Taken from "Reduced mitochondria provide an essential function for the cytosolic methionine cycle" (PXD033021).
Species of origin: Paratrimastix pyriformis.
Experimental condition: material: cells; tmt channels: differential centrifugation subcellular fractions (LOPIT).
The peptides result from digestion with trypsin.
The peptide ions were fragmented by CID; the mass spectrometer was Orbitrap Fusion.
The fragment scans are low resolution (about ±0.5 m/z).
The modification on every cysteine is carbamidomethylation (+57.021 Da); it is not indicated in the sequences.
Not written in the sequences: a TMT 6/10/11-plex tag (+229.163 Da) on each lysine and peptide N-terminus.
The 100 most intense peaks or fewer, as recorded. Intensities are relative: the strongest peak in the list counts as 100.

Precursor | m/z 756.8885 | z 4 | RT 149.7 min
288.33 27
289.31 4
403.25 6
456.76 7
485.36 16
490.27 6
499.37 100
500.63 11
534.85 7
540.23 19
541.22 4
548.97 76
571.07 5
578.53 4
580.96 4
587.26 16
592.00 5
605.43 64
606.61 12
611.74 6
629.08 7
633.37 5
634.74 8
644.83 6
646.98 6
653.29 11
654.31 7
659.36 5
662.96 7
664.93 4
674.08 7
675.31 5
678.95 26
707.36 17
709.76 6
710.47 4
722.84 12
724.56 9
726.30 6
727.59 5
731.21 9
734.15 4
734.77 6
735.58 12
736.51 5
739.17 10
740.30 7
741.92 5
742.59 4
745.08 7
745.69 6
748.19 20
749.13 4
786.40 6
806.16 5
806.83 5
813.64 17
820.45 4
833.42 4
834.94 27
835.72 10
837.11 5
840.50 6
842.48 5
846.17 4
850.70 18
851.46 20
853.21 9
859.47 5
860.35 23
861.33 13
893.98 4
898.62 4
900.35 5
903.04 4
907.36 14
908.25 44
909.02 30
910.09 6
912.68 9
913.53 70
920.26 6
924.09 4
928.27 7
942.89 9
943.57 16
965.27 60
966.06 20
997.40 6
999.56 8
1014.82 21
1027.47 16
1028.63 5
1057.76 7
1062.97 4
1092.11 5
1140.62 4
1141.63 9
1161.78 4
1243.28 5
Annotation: 403.25 y3; 485.36 y12+++; 499.37 b7++; 540.23 y4; 541.22 y4 M+1; 548.97 b8++; 587.26 b3; 605.43 b9++; 653.29 y5; 678.95 b10++; 707.36 b11++; 731.21 b5; 786.40 b13++; 813.64 y22+++; 834.94 y15++; 860.35 b6; 861.33 b6 M+1; 908.25 y16++; 913.53 b23+++; 942.89 b16++; 965.27 y17++; 997.40 b7; 999.56 b17++; 1014.82 y18++; 1027.47 y8; 1028.63 y8 M+1; 1140.62 y9
Suggested sequence: VEESGEHVIFGTGELALDCVLHDLR (0.99)
Modified residues: only the fixed ones
Molecular formula: C129[13C]4H211N34[15N]O43S
Precursor mass error: +0.8 ppm
Backbone bonds with an ion: 15 of 24